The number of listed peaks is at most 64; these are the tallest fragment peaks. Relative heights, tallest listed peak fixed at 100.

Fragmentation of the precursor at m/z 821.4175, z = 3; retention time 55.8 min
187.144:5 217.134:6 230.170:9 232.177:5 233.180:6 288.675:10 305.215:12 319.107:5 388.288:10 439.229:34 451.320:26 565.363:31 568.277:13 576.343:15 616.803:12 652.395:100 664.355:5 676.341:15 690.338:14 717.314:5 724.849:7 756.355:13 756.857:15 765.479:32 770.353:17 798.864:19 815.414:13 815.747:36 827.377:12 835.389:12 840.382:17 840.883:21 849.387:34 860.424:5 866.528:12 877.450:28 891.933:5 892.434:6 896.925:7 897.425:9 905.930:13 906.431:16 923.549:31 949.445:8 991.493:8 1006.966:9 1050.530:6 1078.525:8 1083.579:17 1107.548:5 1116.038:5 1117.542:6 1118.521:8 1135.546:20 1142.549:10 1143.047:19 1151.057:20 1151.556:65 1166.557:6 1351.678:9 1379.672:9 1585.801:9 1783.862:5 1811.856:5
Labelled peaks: 288.68 is b2^2+ | 305.22 is cleaved tag | 319.11 is internal-C(+57.02)GT | 439.23 is b4^2+ | 451.32 is y1 | 565.36 is y2 | 568.28 is b7^2+ | 576.34 is b2 | 616.80 is b8^2+ | 652.40 is y3 | 664.36 is y9^2+ | 690.34 is b9^2+ | 765.48 is y4 | 770.35 is b10^2+ | 798.86 is b11^2+ | 815.41 is p-H2O^3+ | 815.75 is p-NH3^3+ | 840.38 is b12-H2O^2+ | 840.88 is b12-H2O^2+ isotope | 849.39 is b12^2+ | 860.42 is b4-NH3 | 866.53 is y5 | 877.45 is b4 | 896.93 is b13-H2O^2+ | 897.43 is b13-H2O^2+ isotope | 905.93 is b13^2+ | 906.43 is b13^2+ isotope | 923.55 is y6 | 949.45 is b14^2+ | 991.49 is b5 | 1050.53 is a6 | 1078.53 is b6 | 1083.58 is y7 | 1107.55 is a7 | 1117.54 is b7-H2O | 1118.52 is b7-NH3 | 1135.55 is b7 | 1351.68 is a9 | 1379.67 is b9 | 1585.80 is y12
Rank 1: (+304.21)-RDWDNSGPFC(+57.02)GTISNK(+304.21) [99%]
Mods: a TMTpro tag on the N-terminus, carbamidomethylation on C10 and a TMTpro tag on K16 | Formula: C94[13C]14H166N26[15N]4O33S | Mass error: +0.1 ppm | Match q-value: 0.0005 | Source protein: Protein PALS2 (Pals2, Q9JLB0) | Position in protein: 302-317 | Organism: Mus musculus | Order not fixed by the main ion series: R1-D2, W3-D4

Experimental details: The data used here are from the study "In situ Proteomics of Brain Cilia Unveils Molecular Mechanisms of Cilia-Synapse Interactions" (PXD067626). The material is from Mus musculus. Recorded for this sample: extract: streptavidin-enriched biotinylated proteins; fraction: fraction 8. Protease for the digest: trypsin. Fragmentation was done with HCD.